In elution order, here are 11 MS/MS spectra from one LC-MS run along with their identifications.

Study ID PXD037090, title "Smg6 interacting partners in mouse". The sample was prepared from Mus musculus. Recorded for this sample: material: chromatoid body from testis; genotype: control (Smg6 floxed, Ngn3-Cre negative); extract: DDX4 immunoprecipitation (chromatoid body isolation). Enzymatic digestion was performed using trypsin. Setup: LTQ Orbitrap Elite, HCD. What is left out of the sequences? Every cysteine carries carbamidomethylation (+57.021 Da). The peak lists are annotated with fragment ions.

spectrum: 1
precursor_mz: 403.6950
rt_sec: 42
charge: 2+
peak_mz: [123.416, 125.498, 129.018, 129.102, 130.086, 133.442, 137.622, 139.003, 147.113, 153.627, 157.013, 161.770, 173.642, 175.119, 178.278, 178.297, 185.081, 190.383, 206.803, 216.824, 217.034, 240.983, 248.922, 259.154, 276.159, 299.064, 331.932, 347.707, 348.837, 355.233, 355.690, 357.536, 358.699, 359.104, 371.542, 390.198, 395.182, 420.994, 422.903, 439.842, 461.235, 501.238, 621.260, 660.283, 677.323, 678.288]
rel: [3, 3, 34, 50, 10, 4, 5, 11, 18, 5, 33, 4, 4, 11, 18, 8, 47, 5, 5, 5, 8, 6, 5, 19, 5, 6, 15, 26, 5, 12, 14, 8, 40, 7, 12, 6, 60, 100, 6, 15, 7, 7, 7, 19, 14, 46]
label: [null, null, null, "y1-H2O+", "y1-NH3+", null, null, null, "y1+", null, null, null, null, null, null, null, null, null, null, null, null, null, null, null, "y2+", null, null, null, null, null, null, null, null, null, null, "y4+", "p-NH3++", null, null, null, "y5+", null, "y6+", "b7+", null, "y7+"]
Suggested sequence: KGCAGGEK [confident, 99%]
Calculated mass: 805.3752 Da | Precursor mass error: +0.3 ppm | Matched intensity: 30%

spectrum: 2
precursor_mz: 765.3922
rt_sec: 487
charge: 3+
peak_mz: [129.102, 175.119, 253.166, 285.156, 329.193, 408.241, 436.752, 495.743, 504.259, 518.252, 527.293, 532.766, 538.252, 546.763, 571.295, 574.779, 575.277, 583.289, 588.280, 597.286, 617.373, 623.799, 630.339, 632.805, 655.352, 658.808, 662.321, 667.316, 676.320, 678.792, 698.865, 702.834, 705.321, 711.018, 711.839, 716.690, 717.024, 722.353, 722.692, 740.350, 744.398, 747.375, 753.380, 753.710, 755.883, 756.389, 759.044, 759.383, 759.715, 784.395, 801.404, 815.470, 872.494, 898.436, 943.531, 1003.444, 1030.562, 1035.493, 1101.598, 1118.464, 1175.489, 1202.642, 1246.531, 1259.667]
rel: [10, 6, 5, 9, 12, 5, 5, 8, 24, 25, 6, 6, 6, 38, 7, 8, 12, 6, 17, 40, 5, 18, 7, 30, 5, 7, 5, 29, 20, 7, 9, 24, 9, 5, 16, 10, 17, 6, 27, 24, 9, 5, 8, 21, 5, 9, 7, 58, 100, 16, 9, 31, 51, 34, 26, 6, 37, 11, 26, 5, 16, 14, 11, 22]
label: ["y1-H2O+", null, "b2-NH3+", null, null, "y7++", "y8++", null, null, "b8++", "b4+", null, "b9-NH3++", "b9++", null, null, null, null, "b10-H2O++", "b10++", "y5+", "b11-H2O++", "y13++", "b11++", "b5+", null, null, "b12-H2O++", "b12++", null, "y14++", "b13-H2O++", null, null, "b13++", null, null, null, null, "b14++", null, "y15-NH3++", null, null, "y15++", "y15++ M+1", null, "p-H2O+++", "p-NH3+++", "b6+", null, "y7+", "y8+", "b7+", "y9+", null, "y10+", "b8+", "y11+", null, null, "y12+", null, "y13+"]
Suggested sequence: LRQEQENHGTASAGPTLSNRK [confident, 99%]
Calculated mass: 2293.1523 Da | Precursor mass error: +1.1 ppm | Matched intensity: 74% | Protein: Protein phosphatase Slingshot homolog 2 (Ssh2, Q5SW75) | Location: 877-897 | Species: Mus musculus

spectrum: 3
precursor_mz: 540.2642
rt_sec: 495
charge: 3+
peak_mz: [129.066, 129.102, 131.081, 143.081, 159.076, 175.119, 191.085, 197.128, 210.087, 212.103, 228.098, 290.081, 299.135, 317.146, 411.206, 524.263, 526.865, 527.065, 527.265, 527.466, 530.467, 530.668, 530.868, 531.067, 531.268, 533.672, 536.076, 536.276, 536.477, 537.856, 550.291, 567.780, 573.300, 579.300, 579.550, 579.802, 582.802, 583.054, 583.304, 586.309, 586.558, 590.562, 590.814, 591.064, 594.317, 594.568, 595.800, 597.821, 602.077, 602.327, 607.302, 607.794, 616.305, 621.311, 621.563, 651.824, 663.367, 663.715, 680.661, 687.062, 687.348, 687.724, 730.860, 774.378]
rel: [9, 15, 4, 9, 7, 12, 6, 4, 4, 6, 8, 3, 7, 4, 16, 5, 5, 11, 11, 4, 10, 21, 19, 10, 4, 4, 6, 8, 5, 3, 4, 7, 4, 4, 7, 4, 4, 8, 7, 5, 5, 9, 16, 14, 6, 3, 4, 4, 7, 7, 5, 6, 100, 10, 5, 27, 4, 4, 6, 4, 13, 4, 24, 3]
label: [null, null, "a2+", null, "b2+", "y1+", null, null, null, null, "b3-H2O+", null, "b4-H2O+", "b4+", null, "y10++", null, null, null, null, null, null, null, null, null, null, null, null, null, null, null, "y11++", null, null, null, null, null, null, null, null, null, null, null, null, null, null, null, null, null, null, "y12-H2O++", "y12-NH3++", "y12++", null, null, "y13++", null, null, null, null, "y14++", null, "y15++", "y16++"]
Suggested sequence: ASSAAPSGSGEAESVRR [confident, 99%]
Calculated mass: 1617.7707 Da | Precursor mass error: +0.1 ppm | Matched intensity: 40% | Protein: Pantothenate kinase 2, mitochondrial (Pank2, Q7M753) | Location: 54-70 | Species: Mus musculus

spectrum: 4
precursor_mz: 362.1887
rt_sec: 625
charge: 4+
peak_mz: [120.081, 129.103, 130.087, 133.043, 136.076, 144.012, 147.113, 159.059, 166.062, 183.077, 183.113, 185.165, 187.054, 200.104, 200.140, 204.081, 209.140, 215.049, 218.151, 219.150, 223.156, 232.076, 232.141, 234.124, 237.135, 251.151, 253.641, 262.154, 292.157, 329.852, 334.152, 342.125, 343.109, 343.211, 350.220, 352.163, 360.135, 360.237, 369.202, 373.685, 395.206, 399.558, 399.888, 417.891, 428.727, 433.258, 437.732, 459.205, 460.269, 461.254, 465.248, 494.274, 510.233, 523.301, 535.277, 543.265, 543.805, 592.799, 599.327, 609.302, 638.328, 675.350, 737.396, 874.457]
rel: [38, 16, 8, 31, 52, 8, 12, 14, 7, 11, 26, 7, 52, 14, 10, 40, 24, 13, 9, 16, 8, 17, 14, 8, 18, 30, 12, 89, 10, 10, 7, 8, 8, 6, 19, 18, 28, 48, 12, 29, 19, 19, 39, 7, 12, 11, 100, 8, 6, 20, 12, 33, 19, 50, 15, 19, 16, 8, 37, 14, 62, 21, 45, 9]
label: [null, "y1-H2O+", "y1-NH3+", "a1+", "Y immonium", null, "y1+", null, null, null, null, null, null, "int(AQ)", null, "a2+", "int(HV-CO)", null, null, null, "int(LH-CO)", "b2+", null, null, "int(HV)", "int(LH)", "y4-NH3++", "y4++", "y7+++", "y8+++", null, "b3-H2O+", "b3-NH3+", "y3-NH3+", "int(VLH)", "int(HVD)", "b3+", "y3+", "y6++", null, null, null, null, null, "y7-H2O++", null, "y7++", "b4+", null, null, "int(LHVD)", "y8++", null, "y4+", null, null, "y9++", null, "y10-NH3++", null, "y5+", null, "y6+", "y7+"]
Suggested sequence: CAQVLHVDYGRK [confident, 99%]
Calculated mass: 1444.7245 Da | Precursor mass error: +0.8 ppm | Matched intensity: 65% | Protein: Tudor domain-containing protein 6 (Tdrd6, P61407) | Location: 339-350 | Species: Mus musculus

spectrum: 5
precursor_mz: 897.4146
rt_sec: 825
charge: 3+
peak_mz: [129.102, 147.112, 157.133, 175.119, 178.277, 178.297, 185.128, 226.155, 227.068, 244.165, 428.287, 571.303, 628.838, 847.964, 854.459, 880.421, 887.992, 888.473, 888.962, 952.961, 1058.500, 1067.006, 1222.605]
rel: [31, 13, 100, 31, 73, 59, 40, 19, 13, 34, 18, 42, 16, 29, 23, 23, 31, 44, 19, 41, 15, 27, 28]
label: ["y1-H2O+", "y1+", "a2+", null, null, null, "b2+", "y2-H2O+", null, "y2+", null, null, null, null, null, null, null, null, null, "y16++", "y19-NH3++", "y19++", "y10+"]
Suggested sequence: AIEDEGGNPDEIEVTSECNKKMPK [fairly confident, 90%]
Calculated mass: 2689.2211 Da | Precursor mass error: +0.3 ppm | Matched intensity: 45% | Protein: Scaffold attachment factor B1 (Safb, D3YXK2) | Location: 64-87 | Species: Mus musculus

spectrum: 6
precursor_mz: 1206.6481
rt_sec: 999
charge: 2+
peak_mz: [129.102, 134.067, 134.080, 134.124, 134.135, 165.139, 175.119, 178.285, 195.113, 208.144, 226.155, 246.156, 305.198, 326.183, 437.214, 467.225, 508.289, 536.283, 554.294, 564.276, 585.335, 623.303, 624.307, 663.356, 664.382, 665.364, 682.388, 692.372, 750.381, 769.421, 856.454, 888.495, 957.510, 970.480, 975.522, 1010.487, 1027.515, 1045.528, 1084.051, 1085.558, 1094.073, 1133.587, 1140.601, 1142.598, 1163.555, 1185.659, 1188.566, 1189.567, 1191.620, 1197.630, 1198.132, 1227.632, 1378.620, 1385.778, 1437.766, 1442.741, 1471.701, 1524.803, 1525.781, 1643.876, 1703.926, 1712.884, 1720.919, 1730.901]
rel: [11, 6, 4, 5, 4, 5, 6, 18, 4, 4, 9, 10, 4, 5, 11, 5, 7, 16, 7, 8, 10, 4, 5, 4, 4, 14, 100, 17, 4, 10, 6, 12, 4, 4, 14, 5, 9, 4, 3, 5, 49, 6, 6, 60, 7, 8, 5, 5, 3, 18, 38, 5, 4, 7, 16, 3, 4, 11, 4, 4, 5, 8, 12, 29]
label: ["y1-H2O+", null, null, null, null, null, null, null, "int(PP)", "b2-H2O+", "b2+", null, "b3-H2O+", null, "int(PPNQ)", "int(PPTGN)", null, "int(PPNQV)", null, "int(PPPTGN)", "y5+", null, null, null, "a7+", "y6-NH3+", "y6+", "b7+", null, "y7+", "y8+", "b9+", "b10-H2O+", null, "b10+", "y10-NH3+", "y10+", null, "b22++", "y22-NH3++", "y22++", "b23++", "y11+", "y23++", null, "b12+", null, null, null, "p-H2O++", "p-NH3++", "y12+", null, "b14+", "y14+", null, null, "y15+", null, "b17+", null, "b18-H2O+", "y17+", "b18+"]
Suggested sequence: KPPPTGNPVSPLSLGNSSPPNQVK [confident, 99%]
Calculated mass: 2411.2809 Da | Precursor mass error: +0.3 ppm | Matched intensity: 80% | Protein: Tudor domain-containing protein 1 (Tdrd1, Q99MV1) | Location: 97-120 | Species: Mus musculus

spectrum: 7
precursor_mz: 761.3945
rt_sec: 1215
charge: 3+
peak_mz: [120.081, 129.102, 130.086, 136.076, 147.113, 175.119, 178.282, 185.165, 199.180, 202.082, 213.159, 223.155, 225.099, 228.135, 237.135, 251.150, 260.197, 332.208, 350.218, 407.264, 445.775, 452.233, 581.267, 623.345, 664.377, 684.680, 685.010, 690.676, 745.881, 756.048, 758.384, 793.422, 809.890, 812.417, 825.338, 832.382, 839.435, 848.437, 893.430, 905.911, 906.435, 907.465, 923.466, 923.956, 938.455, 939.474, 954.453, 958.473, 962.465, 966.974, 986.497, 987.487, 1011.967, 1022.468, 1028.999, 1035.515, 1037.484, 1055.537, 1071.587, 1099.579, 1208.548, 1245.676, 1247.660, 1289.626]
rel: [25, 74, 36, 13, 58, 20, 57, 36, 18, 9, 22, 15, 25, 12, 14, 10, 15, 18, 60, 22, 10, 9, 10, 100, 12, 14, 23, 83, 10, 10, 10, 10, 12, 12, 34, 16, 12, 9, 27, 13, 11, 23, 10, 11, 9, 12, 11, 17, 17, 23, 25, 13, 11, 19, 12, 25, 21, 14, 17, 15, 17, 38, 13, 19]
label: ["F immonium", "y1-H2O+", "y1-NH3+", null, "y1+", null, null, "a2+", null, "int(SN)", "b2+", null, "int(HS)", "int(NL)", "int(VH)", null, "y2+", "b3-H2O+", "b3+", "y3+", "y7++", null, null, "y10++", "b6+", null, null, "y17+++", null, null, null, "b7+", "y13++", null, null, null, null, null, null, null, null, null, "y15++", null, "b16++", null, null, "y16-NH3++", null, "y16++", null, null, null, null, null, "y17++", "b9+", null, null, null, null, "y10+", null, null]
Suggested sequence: LVHSNLEEDPEEVRVEFIK [confident, 99%]
Calculated mass: 2281.1590 Da | Precursor mass error: +1.2 ppm | Matched intensity: 57% | Protein: Intraflagellar transport protein 22 homolog (Ift22, Q9DAI2) | Location: 145-163 | Species: Mus musculus

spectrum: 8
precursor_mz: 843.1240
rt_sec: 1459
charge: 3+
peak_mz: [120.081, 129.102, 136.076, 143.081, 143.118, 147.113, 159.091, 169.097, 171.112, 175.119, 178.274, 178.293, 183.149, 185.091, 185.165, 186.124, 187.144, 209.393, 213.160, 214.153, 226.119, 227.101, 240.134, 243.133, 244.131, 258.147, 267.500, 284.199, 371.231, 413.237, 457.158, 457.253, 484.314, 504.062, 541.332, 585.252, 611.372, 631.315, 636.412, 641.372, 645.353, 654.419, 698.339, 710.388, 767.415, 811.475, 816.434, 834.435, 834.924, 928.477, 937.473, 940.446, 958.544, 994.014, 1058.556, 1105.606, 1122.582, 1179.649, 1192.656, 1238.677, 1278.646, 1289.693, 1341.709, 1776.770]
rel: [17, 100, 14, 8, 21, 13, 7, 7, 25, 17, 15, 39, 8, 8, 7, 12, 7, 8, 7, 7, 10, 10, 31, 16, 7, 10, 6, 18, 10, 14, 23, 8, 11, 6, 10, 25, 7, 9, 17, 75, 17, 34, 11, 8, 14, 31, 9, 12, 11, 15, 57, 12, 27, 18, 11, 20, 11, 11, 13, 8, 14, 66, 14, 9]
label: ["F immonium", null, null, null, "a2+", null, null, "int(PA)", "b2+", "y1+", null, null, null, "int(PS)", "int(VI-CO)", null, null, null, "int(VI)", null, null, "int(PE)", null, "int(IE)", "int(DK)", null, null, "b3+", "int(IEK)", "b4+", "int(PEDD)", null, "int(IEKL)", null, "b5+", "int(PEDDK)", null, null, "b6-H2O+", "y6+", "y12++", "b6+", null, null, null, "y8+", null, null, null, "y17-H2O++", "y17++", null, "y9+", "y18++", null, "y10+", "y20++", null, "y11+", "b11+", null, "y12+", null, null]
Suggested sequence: AVIEKLPEDDKPSFFGLPANIAR [confident, 99%]
Calculated mass: 2526.3482 Da | Precursor mass error: +0.8 ppm | Matched intensity: 59% | Protein: Cytoplasmic dynein 2 heavy chain 1 (Dync2h1, Q45VK7) | Location: 3981-4003 | Species: Mus musculus

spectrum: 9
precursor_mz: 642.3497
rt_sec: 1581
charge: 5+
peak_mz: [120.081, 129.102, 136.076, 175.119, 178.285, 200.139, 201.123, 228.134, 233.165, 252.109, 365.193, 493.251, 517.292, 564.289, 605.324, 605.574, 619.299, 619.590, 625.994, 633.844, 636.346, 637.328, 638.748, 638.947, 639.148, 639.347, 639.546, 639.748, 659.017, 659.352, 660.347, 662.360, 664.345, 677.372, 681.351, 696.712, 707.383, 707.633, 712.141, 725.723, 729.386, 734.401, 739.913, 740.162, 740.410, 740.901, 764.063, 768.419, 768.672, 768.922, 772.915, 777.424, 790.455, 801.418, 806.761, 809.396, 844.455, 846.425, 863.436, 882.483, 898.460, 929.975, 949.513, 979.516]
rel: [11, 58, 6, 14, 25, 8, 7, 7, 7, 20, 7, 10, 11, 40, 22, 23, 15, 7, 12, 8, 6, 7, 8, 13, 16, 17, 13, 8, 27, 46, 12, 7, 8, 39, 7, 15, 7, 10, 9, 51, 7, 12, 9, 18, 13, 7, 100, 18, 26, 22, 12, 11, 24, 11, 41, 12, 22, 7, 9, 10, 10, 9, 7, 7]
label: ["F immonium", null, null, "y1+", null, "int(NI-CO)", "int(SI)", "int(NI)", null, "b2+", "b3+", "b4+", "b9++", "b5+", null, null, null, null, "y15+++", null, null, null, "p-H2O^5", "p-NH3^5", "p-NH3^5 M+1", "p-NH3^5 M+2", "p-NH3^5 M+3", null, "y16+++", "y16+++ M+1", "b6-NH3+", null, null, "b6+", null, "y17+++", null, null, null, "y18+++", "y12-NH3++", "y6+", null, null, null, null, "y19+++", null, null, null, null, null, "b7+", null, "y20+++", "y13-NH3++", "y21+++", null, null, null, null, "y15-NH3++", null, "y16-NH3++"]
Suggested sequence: HNIQALLKDSIVQLCTTRPERPMAFLR [confident, 99%]
Calculated mass: 3206.7169 Da | Precursor mass error: -1.5 ppm | Matched intensity: 60% | Protein: cAMP-dependent protein kinase type I-alpha regulatory subunit (Prkar1a, Q9DBC7) | Location: 25-51 | Species: Mus musculus

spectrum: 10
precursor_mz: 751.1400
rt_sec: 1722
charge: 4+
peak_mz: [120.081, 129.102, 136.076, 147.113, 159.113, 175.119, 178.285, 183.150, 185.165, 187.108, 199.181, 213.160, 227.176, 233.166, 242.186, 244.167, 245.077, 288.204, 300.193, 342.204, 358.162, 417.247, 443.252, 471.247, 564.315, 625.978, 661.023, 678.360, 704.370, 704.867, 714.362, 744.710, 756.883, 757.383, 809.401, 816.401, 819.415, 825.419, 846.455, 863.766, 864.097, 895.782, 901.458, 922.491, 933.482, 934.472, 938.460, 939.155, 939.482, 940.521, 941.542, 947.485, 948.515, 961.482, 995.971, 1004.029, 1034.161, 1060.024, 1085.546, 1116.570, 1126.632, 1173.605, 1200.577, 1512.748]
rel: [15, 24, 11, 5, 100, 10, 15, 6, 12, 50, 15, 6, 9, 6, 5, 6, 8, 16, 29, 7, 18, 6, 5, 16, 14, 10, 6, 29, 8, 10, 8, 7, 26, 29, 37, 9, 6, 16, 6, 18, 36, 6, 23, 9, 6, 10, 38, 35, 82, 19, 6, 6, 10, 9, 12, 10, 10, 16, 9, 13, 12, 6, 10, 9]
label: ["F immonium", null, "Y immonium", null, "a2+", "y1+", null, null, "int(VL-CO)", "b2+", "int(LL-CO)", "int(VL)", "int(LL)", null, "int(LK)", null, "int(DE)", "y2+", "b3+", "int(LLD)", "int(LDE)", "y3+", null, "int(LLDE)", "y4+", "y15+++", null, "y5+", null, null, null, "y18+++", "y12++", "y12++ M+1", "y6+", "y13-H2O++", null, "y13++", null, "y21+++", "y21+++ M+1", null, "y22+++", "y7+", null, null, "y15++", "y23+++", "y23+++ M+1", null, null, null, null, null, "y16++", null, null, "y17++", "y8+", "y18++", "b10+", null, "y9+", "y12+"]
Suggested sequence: SVLLDEILKDPEHPSKDYIMNFEIR [confident, 99%]
Calculated mass: 3000.5267 Da | Precursor mass error: +1.4 ppm | Matched intensity: 80% | Protein: WD repeat-containing protein 35 (Wdr35, Q8BND3) | Location: 645-669 | Species: Mus musculus

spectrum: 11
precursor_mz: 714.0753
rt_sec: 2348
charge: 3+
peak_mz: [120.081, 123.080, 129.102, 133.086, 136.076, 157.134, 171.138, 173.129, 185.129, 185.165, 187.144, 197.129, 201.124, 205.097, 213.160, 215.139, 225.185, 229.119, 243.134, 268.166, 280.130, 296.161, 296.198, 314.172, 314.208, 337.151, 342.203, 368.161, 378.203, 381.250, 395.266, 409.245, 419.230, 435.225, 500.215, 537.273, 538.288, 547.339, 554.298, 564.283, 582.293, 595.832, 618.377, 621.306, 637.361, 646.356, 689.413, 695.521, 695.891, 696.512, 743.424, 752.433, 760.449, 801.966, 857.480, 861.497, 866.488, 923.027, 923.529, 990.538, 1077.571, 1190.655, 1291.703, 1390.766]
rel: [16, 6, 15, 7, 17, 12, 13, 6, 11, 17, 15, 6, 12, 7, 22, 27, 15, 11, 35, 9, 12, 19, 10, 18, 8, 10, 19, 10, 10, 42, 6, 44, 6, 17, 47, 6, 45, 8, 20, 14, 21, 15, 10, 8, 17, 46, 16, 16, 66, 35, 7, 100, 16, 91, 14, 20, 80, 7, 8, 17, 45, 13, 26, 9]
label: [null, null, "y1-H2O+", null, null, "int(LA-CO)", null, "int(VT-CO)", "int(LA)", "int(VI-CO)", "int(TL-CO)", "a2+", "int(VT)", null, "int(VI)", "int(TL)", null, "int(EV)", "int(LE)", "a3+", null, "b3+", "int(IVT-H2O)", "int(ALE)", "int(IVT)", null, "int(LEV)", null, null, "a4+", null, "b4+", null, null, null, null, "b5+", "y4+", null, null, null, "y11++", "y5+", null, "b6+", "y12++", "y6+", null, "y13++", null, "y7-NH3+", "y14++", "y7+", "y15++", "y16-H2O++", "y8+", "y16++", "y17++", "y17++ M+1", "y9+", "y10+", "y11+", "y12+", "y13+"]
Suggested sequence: [Gln->pyro-Glu]-QLALEVIVTLSETAAAMLRK [confident, 99%]
Calculated mass: 2139.1973 Da | Precursor mass error: +3.1 ppm | Matched intensity: 76% | Protein: Importin-5 (Ipo5, Q8BKC5) | Location: 277-296 | Species: Mus musculus